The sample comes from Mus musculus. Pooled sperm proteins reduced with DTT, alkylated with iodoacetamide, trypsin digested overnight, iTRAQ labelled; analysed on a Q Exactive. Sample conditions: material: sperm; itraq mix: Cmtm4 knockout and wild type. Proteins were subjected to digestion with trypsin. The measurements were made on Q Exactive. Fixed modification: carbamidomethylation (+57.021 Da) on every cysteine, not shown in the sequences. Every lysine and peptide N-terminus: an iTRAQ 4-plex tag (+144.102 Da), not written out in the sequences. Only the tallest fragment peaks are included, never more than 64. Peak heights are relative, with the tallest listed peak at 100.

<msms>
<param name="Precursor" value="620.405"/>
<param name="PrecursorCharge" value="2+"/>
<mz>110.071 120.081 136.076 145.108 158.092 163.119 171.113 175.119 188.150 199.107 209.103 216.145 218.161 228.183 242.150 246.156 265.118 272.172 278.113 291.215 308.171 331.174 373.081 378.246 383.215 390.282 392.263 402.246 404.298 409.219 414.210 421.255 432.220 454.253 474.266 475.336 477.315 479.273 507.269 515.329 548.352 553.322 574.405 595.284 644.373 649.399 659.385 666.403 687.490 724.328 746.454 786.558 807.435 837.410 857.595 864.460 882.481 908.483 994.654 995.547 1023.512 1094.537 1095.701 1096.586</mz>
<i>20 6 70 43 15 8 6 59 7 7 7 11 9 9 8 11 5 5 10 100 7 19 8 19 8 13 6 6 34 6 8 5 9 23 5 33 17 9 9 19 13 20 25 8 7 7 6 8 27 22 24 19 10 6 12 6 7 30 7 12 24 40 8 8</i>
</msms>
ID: THAVLVALK (confident)
Modifications: only the fixed ones
Chemical formula: C52[13C]6H102N14[15N]2O13
Monoisotopic mass: 1238.7954 Da
Matched intensity: 40%
Backbone bonds with an ion: 8 of 8
Taxon: Mus musculus
Observed mass: 1238.795 Da
Order not fixed by the main ion series: none
Peaks accounted for: 291.215 is y1; 145.108 is intact tag; 404.298 is y2; 475.336 is y3; 687.490 is y5; 574.405 is y4; 454.253 is b3; 553.322 is b4; 110.071 is imm H; 786.558 is y6; 857.595 is y7; 246.156 is b1; 218.161 is a1; 666.403 is b5; 383.215 is b2; 994.654 is y8; 308.171 is internal HAV; 421.255 is internal HAVL